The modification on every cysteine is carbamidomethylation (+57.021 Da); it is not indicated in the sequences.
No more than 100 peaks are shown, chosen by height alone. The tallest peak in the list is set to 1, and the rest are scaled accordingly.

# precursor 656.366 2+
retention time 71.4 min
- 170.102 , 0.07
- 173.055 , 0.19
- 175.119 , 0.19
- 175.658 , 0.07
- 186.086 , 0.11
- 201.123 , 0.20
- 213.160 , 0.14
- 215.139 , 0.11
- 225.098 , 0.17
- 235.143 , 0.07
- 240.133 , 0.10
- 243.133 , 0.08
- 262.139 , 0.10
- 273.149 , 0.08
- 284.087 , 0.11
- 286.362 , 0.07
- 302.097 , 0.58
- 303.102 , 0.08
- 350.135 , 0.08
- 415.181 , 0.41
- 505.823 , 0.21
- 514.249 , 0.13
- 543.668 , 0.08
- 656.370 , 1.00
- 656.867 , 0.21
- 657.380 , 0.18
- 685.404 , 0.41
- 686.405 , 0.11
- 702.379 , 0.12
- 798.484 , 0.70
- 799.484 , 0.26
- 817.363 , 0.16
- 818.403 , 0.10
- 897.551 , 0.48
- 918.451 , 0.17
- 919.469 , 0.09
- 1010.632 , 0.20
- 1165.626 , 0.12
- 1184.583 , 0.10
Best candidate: DGELVLARPVDK
ID confidence: confident, 99%
Chemical formula: C57H98N16O19; Explained intensity: 72%; Backbone bonds with an ion: 7 of 11; Protein match: Uncharacterized protein aq_1845 (aq_1845, O67699); Measured neutral mass: 1310.717 Da; Residues the ladder does not order: D1-G2, A7-V10
Marked peaks:
- y(2), 262.139
- y(6), 685.404
- y(7), 798.484
- y(8), 897.551
- y(9), 1010.632
- y(9)²⁺, 505.823
- b(2), 173.055
- b(3), 302.097
- b(4), 415.181
- b(5), 514.249
- b(11), 1165.626
- b(3)-H2O, 284.087
- prec²⁺, 656.370
- int LV, 213.160
- int EL-CO, 215.139
- int EL, 243.133
- b(3) isotope, 303.102
- prec²⁺ isotope, 656.867
- y(6) isotope, 686.405
- y(7) isotope, 799.484

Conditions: Sample from Aquifex aeolicus. The peptides come from proteins digested with trypsin. Note that the data were acquired on Q Exactive with HCD fragmentation.